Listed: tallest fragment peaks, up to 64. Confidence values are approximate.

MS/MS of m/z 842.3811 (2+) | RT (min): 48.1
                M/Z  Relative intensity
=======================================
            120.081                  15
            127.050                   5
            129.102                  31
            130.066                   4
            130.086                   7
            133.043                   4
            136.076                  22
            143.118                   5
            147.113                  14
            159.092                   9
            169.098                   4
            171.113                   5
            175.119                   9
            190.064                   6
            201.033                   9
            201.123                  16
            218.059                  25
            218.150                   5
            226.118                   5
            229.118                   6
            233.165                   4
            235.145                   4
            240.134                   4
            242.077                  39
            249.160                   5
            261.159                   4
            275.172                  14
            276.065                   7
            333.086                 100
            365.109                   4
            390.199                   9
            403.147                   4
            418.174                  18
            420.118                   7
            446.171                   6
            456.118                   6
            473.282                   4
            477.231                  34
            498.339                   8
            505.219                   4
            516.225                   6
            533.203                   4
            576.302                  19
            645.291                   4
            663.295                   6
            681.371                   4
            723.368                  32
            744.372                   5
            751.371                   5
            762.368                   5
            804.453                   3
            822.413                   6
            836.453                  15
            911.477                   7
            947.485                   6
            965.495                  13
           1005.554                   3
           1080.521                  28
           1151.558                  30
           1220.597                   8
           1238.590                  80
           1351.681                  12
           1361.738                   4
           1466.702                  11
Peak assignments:
immonium F: 120.081
y(1)-H2O: 129.102
y(1)-NH3: 130.086
immonium C(cam): 133.043
y(1): 147.113
a(2): 190.064
y(2)-NH3: 201.123
b(2): 218.059
y(2): 218.150
int(DI): 229.118
int(IF-CO): 233.165
int(IF): 261.159
y(3): 275.172
int(C[Carbamidomethyl]D): 276.065
b(3): 333.086
y(4): 390.199
int(SADE): 403.147
a(4): 418.174
b(4): 446.171
y(5): 477.231
b(5): 533.203
y(6): 576.302
y(7): 723.368
y(8): 836.453
y(9)-H2O: 947.485
y(9): 965.495
y(10): 1080.521
y(11): 1151.558
y(12): 1238.590
y(13): 1351.681
y(14): 1466.702
Ranking:
#1 GC[Carbamidomethyl]DISADEIFVSDGAK | 99%
Modifications: carbamidomethylation on C2 | Calculated mass: 1682.7458 Da | Intensity explained: 72% | Bond coverage: 14 of 15 | Measured neutral mass: 1682.748 Da | Order taken from the database: G1-C2

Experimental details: The sample was digested using trypsin.